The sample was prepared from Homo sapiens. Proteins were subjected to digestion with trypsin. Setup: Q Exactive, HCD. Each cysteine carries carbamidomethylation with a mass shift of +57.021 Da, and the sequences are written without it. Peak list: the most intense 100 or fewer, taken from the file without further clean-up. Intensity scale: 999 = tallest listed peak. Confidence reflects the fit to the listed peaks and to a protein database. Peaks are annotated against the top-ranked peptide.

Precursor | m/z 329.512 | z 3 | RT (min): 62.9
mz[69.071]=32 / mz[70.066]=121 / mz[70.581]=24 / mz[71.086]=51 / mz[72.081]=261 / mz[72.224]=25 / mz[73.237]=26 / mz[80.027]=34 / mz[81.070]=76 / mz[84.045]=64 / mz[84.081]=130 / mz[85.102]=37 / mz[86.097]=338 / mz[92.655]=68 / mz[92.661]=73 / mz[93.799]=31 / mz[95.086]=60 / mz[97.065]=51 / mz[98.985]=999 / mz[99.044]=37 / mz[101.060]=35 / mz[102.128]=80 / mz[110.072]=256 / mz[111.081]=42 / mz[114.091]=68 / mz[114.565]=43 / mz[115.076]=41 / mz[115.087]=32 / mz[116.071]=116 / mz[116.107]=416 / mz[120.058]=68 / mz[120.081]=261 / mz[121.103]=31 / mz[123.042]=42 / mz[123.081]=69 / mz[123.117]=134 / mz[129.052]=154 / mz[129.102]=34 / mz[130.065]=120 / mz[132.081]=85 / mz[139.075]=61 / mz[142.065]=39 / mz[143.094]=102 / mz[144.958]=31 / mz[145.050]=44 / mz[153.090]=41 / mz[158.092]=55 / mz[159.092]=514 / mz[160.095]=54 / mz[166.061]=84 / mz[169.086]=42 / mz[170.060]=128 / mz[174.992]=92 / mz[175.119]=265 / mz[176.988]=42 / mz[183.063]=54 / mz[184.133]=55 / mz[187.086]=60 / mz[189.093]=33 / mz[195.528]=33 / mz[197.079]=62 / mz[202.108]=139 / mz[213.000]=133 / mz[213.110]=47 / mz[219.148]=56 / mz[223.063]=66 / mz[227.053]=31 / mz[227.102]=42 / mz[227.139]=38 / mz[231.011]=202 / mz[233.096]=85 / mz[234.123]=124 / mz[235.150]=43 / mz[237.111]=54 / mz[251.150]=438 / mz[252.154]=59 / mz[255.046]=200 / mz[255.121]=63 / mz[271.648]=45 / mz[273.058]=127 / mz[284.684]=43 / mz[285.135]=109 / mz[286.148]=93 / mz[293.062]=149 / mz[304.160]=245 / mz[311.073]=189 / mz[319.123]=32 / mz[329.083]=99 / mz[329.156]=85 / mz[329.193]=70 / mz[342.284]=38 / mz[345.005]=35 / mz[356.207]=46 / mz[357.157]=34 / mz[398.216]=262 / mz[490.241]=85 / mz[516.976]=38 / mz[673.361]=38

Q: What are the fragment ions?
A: 175.119 y1+, 304.160 y2+, 490.241 y3+, 251.150 b2+, 398.216 b3+, 158.092 y1-NH3+, 286.148 y2-H2O+, 237.111 y3-NH3++, 72.081 imm. V, 84.045 imm. E-H2O, 86.097 imm. L/I, 110.072 imm. H, 120.081 imm. F, 159.092 imm. W, 160.095 imm. W isotope, 252.154 b2+ isotope

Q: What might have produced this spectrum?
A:
1. LHFVWER - 0.98

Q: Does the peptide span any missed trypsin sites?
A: No missed cleavages.

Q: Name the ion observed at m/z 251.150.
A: m/z 251.150: b2+, the first 2 residues (LH), charge 1+.

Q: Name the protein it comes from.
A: Alpha-1,6-mannosyl-glycoprotein 2-beta-N-acetylglucosaminyltransferase (MGAT2, Q10469), residues 238 to 244.

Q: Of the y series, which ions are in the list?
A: y1, y2 and y3.